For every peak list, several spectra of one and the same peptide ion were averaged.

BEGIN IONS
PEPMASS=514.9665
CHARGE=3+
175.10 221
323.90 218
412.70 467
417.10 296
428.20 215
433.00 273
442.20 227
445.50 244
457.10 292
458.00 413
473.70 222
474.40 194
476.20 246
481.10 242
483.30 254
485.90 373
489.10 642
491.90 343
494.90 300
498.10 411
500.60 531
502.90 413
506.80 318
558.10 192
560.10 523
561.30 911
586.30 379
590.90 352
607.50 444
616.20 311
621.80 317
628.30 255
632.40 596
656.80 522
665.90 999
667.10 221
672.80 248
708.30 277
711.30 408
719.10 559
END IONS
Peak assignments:
- y1, 175.10
- b9^2, 412.70
- y8^2, 417.10
- y9^2, 445.50
- y10^2, 481.10
- b11^2, 491.90
- y12^2, 560.10
- y5, 561.30
- b13-H2O^2, 590.90
- y13^2, 616.20
- b14^2, 628.30
- y6, 632.40
- y14^2, 665.90
- b8, 711.30
- y7, 719.10
Possible peptides:
1. VLVLTGAGISAESGIR (98%)
Modified residues: none | Chemical formula: C67H119N19O22 | Intensity explained: 45% | Bonds covered: 11 of 15 | Species: Escherichia coli

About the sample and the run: The sample was prepared from Escherichia coli. Fragmentation was done with CID. Fragment masses are of low resolution, good to about 0.5 m/z.